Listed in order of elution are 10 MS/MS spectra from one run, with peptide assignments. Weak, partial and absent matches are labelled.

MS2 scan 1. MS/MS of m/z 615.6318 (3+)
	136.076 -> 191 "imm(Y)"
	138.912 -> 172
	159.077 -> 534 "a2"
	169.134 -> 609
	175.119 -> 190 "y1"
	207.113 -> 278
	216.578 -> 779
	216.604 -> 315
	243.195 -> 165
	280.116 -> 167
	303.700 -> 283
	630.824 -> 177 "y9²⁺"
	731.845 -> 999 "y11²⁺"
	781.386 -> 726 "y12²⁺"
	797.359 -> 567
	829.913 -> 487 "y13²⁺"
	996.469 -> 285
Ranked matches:
#1 DAPVSDRYPETIYYR (confidence 0.90)

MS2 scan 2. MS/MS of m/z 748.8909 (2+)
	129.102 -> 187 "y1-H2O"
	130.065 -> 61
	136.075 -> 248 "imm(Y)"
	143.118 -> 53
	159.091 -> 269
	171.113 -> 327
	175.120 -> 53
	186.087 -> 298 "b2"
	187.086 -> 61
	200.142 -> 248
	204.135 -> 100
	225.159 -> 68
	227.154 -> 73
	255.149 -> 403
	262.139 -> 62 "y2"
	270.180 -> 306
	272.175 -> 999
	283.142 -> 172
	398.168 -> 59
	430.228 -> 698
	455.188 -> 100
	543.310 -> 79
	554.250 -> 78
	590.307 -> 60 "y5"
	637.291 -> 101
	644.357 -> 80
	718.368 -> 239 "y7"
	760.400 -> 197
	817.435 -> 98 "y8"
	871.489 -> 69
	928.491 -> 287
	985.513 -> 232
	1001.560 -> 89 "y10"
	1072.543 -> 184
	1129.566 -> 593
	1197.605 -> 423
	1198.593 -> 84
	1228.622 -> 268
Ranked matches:
#1 GQFYAIVGAQSLDK (confidence 0.90)

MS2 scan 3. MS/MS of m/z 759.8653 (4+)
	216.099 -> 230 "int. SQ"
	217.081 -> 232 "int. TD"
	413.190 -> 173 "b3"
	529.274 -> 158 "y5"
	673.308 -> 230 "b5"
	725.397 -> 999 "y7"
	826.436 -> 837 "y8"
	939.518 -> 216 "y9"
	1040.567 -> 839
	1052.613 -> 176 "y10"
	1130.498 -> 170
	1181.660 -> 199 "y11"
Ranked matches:
#1 QFHPYIQTDYSESQMELITPVAHSSK (confidence 0.90)

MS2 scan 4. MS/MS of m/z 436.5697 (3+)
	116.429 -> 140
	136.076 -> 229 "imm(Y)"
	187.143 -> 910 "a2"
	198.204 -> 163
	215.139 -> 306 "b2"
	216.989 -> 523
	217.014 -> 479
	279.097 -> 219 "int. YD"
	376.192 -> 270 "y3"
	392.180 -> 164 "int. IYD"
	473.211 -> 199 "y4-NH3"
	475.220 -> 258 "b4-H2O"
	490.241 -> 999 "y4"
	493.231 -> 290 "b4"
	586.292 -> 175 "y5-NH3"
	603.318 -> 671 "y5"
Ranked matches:
#1 TIYDIVLNSNR (confidence 0.99)

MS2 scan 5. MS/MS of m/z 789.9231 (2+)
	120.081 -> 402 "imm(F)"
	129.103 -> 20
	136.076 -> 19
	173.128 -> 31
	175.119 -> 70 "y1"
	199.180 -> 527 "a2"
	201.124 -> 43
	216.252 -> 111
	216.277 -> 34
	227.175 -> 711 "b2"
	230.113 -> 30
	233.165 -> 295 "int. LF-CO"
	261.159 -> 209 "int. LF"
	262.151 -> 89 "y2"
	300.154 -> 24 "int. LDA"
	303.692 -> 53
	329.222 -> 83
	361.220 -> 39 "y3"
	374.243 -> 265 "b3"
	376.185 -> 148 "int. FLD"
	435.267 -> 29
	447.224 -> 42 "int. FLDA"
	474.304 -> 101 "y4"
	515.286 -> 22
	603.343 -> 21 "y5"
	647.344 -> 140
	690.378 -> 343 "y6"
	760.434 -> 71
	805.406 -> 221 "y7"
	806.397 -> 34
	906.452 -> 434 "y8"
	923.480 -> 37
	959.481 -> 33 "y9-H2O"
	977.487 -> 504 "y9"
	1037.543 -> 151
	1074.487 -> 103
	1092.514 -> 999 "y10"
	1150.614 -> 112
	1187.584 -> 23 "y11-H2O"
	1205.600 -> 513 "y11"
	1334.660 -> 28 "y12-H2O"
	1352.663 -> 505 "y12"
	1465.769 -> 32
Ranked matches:
#1 ILFLDATDSELVSR (confidence 0.99)

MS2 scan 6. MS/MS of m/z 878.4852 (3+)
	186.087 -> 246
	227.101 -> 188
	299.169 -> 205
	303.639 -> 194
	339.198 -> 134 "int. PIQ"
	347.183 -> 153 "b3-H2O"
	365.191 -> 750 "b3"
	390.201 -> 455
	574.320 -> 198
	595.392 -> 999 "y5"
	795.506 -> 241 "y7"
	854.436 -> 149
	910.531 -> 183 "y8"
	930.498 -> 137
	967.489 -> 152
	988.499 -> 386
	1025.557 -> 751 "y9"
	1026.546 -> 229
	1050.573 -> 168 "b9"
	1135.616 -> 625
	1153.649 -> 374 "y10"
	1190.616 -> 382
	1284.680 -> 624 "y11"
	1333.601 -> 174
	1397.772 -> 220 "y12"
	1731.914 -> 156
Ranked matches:
#1 INHPIQSIFWIMKDDSLPPLIR (confidence 0.90)

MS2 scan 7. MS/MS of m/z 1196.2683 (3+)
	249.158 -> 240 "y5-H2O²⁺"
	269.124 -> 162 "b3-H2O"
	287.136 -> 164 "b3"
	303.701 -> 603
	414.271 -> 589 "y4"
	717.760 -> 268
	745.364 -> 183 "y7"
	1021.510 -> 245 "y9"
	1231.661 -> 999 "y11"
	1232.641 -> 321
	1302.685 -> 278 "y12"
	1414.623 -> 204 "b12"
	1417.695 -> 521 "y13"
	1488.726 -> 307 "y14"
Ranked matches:
#1 TGQLTEQDWQNITLAQGTLADAPIYIDDTPGIK (confidence 0.60)

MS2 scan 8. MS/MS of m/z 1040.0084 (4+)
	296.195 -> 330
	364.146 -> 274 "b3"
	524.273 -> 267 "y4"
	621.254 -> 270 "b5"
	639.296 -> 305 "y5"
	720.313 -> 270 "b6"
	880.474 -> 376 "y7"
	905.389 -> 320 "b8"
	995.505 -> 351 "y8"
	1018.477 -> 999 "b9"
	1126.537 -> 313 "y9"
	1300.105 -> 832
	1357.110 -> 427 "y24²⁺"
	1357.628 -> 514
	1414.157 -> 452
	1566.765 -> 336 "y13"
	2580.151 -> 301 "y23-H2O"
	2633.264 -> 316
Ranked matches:
#1 TFDEQVANLVTILDGYFEGGGQHVNLNVMDLKDVYDK (confidence 0.90)

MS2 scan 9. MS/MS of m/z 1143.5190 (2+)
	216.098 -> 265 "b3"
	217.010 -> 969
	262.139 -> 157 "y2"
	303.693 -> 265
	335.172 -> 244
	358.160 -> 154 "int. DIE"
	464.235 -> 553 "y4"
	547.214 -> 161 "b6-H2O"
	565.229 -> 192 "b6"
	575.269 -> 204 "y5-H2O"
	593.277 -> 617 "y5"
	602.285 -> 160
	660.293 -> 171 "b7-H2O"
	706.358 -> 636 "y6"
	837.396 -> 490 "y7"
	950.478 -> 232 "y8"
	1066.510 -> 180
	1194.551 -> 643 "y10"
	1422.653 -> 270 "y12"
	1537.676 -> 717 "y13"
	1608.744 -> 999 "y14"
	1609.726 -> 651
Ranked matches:
#1 TGGFSDLADDIEDLMLETTDK (confidence 0.99)

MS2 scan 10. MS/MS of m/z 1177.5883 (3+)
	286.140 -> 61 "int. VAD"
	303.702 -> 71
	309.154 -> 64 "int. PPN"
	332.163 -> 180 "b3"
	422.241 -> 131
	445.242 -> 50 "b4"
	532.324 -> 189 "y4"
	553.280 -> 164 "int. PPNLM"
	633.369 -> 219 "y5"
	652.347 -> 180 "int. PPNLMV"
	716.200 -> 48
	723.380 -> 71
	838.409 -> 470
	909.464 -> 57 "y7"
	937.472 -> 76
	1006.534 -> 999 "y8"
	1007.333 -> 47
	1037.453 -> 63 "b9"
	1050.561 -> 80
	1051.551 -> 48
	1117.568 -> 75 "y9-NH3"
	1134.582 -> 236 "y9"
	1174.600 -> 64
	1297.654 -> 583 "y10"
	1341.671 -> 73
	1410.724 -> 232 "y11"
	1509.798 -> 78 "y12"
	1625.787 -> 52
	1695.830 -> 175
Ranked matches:
#1 SMIINDSFEFPPNLMVADVIYQPFETPFLR (confidence 0.90)

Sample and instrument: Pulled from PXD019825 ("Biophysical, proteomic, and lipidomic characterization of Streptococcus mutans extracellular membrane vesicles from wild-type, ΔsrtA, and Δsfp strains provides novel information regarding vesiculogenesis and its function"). The sample material stems from Streptococcus mutans serotype C. Streptococcus mutans wild type and deletion mutants of sortase A and the 4'-phosphopantetheinyl transferase Sfp were compared. These runs are the proteomes of cytoplasmic membrane preparations from each strain. The design tests how the gene deletions change the membrane proteome. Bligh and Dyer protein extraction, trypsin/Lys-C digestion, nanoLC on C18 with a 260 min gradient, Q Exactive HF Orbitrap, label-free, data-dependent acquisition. Protease used: trypsin. For these measurements the instrument was Q Exactive HF.